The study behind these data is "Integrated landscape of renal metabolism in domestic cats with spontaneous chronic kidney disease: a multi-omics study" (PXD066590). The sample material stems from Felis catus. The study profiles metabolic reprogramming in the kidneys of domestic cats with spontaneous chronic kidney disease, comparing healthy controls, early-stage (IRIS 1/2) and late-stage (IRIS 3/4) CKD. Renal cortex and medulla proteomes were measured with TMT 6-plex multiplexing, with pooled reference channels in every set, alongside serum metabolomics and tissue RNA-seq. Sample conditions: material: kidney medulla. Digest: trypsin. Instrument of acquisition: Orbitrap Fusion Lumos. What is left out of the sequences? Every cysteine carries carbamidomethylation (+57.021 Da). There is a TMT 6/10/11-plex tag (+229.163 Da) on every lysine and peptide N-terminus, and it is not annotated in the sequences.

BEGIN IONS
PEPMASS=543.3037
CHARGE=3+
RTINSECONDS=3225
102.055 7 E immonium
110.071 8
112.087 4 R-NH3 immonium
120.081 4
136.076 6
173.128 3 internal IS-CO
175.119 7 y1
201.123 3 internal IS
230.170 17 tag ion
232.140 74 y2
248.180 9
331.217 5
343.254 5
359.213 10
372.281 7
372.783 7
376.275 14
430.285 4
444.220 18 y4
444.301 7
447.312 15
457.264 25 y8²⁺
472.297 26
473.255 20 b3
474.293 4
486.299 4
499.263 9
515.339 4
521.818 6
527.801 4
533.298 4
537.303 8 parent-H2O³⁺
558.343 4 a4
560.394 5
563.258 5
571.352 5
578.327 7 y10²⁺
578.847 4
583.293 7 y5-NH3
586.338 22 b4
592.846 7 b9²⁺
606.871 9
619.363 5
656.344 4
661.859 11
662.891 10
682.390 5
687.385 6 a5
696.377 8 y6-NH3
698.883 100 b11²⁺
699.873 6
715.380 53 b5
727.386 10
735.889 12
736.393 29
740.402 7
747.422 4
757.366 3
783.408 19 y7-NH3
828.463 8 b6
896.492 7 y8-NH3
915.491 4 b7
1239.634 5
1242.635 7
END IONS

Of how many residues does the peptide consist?
The peptide has 13 residues.

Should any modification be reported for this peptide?
Negative.

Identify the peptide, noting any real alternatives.
GGELEISLRPDGR
Reliability: 99%
Also possible: n/a

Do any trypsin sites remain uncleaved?
No missed cleavages.